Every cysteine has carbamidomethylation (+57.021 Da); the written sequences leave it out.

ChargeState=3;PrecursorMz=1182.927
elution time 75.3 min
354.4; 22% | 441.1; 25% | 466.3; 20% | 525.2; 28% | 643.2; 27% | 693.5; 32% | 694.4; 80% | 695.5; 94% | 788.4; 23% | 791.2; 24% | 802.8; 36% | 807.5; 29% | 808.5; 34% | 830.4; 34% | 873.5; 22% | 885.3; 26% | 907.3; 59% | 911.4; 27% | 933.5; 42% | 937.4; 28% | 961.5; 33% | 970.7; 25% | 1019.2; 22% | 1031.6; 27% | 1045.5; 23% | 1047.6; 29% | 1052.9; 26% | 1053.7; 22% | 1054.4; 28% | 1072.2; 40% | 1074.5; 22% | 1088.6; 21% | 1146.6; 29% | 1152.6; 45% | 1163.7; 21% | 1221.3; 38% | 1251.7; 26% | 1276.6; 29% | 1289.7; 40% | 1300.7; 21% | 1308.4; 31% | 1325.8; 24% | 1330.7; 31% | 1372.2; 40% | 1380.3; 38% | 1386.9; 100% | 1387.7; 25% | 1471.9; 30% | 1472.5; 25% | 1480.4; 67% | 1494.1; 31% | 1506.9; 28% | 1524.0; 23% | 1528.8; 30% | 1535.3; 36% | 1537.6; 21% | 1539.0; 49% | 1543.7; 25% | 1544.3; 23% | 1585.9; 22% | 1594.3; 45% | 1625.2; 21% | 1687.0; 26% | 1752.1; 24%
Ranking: no confident match

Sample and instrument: The sample was taken from Cutibacterium granulosum DSM 20700. The digestion used trypsin. Acquisition: CID on Orbitrap Fusion Lumos. The fragment scans are low resolution (about ±0.5 m/z).